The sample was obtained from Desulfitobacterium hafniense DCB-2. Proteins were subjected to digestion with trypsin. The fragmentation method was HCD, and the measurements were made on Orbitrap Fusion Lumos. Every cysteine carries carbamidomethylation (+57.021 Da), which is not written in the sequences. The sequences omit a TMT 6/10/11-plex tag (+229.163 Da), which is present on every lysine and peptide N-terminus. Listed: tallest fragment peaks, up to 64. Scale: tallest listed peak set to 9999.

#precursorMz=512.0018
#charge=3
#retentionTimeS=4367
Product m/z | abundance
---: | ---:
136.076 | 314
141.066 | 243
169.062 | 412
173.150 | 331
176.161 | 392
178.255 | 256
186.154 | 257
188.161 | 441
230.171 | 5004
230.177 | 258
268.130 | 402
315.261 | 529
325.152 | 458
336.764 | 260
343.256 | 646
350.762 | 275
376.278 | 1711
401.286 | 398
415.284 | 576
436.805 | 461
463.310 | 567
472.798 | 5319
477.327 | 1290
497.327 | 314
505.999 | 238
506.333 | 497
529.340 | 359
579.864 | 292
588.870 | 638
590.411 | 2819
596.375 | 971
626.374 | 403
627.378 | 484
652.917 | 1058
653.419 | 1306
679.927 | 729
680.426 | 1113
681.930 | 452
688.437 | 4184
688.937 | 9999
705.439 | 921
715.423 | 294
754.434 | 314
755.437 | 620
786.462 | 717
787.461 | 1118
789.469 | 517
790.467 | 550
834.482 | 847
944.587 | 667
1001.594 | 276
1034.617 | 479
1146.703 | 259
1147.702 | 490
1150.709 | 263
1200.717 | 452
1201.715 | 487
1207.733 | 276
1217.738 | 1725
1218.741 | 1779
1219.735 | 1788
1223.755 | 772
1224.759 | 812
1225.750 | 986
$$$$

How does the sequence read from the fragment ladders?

In neutral form, the 3+ precursor at m/z 512.0018 has a mass of 1532.984 Da.

y series, read from the C-terminus, starting from water plus a proton (19.018):
y1 376.278: +357.260 = K(+229.16)
y2 477.327: +101.049 = T
y3 590.411: +113.084 = L/I
y4 705.439: +115.028 = D
y5 834.482: +129.043 = E
Difference between MH+ and the last y ion: 699.51 = possibly K(+229.16) + L/I, after taking off the terminal +229.16

Stepping through the b ions from the N-terminus, beginning from a proton (1.007):
b1 343.256: +342.249 = L/I with the terminal +229.16
b? 944.587: +601.331 = residues left unassigned
Mass difference, last b ion to MH+ minus H2O: 571.39 = residues left unassigned

The complement of y 834.482 lies 357.26 from b 343.256: K(+229.16)

Sequence matched: LKEDLTK (theoretical mass 1532.975 Da). The mass differences alone cannot distinguish L from I.

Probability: 99%
Peak annotations:
472.798	b4^2+
230.171	whole tag
590.411	y3
376.278	y1
477.327	y2
596.375	y6^2+
705.439	y4
834.482	y5
944.587	b4
343.256	b1
415.284	b3^2+
315.261	a1
529.340	b5^2+
715.423	int. KEDL
579.864	b6^2+
350.762	b2^2+
505.999	parent-H2O^3+